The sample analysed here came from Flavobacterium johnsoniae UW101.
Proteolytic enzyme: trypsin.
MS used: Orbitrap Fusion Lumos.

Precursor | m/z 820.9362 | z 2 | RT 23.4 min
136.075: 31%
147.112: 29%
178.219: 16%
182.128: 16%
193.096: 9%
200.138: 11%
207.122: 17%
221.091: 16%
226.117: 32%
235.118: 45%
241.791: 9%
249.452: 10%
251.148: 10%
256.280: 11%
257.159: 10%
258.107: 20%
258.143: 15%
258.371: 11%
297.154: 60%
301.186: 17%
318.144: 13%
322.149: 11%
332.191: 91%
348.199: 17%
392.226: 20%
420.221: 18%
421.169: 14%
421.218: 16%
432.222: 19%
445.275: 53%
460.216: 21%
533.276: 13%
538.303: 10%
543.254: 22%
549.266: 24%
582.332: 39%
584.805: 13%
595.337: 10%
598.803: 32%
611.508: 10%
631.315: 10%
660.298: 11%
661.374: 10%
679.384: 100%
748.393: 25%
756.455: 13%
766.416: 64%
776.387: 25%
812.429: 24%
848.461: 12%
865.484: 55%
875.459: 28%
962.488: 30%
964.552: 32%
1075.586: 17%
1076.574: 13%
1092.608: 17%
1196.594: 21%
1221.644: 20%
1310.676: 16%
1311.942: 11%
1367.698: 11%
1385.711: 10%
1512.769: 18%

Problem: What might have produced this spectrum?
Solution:
1. KAGYEQVVSPHIGQK: near certain

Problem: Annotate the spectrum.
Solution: 679.384 [y6]; 332.191 [y3]; 766.416 [y7]; 865.484 [y8]; 445.275 [y4]; 235.118 [PH internal]; 582.332 [y5]; 598.803 [b11^2]; 964.552 [y9]; 136.075 [imm Y]; 962.488 [b9]; 147.112 [y1]; 875.459 [b8]; 776.387 [b7]; 748.393 [a7]; 549.266 [b5]; 812.429 [prec-NH3^2]; 1196.594 [b11]; 1221.644 [y11]; 258.107 [EQ internal]; 392.226 [a4]; 420.221 [b4]; 1512.769 [y14]; 1092.608 [y10]; 207.122 [PH-CO internal]; 348.199 [PHI internal]; 1075.586 [y10-NH3]; 421.218 [VSPH internal]; 221.091 [GY internal]; 182.128 [b2-H2O]; 258.143 [y2-NH3]; 421.169 [YEQ internal]; 533.276 [PHIGQ internal]; 848.461 [y8-NH3]; 1367.698 [y12-NH3]; 322.149 [SPH internal]; 200.138 [b2]; 660.298 [b6-NH3]; 257.159 [b3]; 251.148 [HI internal]; 193.096 [GY-CO internal]

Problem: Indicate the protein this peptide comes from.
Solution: Threonine--tRNA ligase (thrS, A5FP01), residues 285 to 299.

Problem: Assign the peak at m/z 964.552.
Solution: For m/z 964.552, the assignment is y9: the last 9 residues (VVSPHIGQK), charge 1+.